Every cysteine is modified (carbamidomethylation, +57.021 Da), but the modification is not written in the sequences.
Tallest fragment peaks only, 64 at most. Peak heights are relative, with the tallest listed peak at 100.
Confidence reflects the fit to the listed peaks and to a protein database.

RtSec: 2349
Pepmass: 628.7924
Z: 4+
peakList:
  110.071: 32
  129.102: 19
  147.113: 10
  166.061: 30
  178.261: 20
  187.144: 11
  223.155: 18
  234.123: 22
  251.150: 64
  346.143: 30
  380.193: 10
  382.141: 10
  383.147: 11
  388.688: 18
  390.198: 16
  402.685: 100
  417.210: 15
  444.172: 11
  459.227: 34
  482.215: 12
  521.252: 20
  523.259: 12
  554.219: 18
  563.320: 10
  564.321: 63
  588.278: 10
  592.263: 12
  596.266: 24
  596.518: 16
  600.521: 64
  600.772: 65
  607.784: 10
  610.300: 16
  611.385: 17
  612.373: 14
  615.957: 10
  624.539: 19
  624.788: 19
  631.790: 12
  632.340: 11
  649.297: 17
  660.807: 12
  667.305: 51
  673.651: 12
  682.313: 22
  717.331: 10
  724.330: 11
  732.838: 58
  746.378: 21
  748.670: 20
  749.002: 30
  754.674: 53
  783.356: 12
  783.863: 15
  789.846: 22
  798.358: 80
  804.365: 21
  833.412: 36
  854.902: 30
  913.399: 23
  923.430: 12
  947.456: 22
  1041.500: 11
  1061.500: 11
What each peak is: {"imm H": 110.071, "y1-H2O": 129.102, "y1": 147.113, "a2": 223.155, "b2": 251.150, "b3": 380.193, "y3": 390.198, "b7^2+": 402.685, "y7^2+": 417.210, "b8^2+": 459.227, "y10^2+": 588.278, "b5": 596.266, "y21^4+": 600.521, "y21^4+ M+1": 600.772, "y16^3+": 615.957, "p-NH3^4+": 624.539, "p-NH3^4+ M+1": 624.788, "y11^2+": 631.790, "y5": 632.340, "b6-H2O": 649.297, "b6": 667.305, "y12^2+": 682.313, "b13-H2O^2+": 717.331, "y13-NH3^2+": 724.330, "y13^2+": 732.838, "y6": 746.378, "y20^3+": 754.674, "b14^2+": 783.356, "b14^2+ M+1": 783.863, "y14-NH3^2+": 789.846, "y14^2+": 798.358, "b7": 804.365, "y7": 833.412, "y15^2+": 854.902, "y16^2+": 923.430, "y8": 947.456, "y9": 1061.500}
Peptide: IHEDTAHLMTTSNNNSNNKNEK
P(correct): 99%
Elemental formula: C100H162N34O40S; Explained intensity: 68%; Bond coverage: 18 of 21; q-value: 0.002; Organism: Saccharomyces cerevisiae; Observed mass: 2511.140 Da; Specificity: one end was not made by the enzyme; Residues the ladder does not order: D4-T5, N18-K19, N20-E21

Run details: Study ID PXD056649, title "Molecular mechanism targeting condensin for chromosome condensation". In terms of species, the sample is from Saccharomyces cerevisiae. Sample conditions: material: recombinant full-length Sgo1 with condensin holo-complex; treatment: BS3 crosslinking; extract: gel band, GluC then trypsin digest. Peptides were produced with trypsin as the protease. Analysis was carried out on Orbitrap Fusion Lumos.